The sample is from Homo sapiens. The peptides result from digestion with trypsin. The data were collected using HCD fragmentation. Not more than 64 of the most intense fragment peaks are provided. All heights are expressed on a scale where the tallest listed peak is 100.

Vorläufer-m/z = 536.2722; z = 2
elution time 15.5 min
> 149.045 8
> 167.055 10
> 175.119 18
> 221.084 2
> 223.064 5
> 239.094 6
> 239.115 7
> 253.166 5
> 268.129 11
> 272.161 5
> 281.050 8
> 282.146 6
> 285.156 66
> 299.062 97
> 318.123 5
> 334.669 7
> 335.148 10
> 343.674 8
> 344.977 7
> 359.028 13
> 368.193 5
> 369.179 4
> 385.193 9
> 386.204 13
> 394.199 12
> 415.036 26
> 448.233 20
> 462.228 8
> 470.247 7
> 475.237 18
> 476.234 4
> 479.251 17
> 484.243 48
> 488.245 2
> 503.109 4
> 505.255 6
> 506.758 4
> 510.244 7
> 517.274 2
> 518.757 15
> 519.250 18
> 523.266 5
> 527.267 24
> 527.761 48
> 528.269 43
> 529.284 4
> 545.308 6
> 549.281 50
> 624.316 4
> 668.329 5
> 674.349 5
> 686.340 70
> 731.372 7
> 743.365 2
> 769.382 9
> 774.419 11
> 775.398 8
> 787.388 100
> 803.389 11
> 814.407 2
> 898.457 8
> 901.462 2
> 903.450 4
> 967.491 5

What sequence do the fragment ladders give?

The precursor at m/z 536.2722 with charge 2+ has a neutral mass of 1070.530 Da.

From the C-terminus, the y series, with water plus one proton (19.018) as its origin:
y1 175.119: +156.101 = R
y2 335.148: +160.029 = C(+57.02)
y3 448.233: +113.085 = L/I
y4 549.281: +101.048 = T
y5 686.340: +137.059 = H
y6 787.388: +101.048 = T
Delta mass, final y ion to intact peptide (MH+): 284.15 = a gap (could be Q + R, in either order)

Here is the b series, read from the N-terminus and starting from a proton (1.007):
b2 285.156: +284.149 = a gap (could be Q + R, in either order)
b3 386.204: +101.048 = T
b4 523.266: +137.062 = H
b5 624.316: +101.050 = T
Between the last b ion and the whole peptide (MH+ - H2O): 429.21 = a gap that this step does not resolve

Together the steps give {284.149}THTLC[+57.0215]R, with each open stretch written as its mass. L is written for L/I.

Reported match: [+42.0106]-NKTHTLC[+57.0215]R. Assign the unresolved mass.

Gap 284.149 -> [+42.0106]-NK (284.148)
Peptide mass: 1070.529 Da (calculated).

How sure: confident, 98%
Assigned peaks: 787.388 is y6, 686.340 is y5, 285.156 is b2, 549.281 is y4, 527.761 is precursor-NH3^2, 527.267 is precursor-H2O^2, 448.233 is y3, 175.119 is y1, 386.204 is b3, 394.199 is y6^2, 268.129 is b2-NH3, 335.148 is y2, 385.193 is y6-H2O^2, 769.382 is y6-H2O, 343.674 is y5^2, 898.457 is y7-NH3, 239.115 is internal TH, 334.669 is y5-H2O^2, 505.255 is b4-H2O, 318.123 is y2-NH3, 668.329 is y5-H2O, 368.193 is b3-H2O, 523.266 is b4, 369.179 is b3-NH3, 624.316 is b5